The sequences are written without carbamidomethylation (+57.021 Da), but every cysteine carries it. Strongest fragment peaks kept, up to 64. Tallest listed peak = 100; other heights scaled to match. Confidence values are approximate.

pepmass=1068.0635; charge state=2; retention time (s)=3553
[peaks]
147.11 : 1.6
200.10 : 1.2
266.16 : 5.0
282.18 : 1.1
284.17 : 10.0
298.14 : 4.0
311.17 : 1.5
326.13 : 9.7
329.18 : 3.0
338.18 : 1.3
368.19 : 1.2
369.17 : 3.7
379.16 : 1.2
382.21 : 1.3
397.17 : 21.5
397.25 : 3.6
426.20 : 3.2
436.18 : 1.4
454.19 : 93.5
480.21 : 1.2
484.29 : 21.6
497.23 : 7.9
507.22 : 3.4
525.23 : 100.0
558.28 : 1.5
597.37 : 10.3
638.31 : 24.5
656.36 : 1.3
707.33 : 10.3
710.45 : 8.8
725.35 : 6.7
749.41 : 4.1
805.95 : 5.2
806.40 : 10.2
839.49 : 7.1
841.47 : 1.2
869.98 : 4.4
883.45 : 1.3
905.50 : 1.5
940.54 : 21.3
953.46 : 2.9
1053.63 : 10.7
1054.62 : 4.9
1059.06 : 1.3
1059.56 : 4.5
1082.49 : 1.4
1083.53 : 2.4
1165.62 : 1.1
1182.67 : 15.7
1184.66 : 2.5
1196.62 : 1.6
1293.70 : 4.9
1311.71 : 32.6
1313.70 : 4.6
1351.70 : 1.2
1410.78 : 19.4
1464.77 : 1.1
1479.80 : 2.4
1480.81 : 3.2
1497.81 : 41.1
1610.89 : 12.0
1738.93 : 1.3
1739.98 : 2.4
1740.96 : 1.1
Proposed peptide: [Gln->pyro-Glu]-QDVAGALSVEEITELLSLHK
How sure: 0.99
Theoretical neutral mass: 2134.1158 Da | Precursor mass error: -1.6 ppm | Protein match: E3 ubiquitin-protein ligase TRIM23 (TRIM23, P36406) | Order taken from the database: Q1-V3
Matched peaks: 147.11 (y1), 200.10 (int. AGA), 266.16 (y2-H2O), 284.17 (y2), 298.14 (a3), 326.13 (b3), 329.18 (int. GALS), 338.18 (int. SLH), 369.17 (a4), 379.16 (b4-H2O), 397.17 (b4), 397.25 (y3), 426.20 (a5), 436.18 (b5-H2O), 454.19 (b5), 484.29 (y4), 497.23 (a6), 507.22 (b6-H2O), 525.23 (b6), 597.37 (y5), 638.31 (b7), 656.36 (y11++), 707.33 (b8-H2O), 710.45 (y6), 725.35 (b8), 749.41 (y13++), 805.95 (y14++), 806.40 (b9-H2O), 839.49 (y7), 841.47 (y15++), 869.98 (y16++), 905.50 (y17++), 940.54 (y8), 953.46 (b10), 1053.63 (y9), 1059.06 (precursor-H2O++), 1059.56 (precursor-NH3++), 1082.49 (b11), 1182.67 (y10), 1293.70 (y11-H2O), 1311.71 (y11), 1410.78 (y12), 1479.80 (y13-H2O), 1480.81 (y13-H2O isotope), 1497.81 (y13), 1610.89 (y14)

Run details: Organism of origin: Homo sapiens. Digestion: trypsin. Fragmentation used: HCD.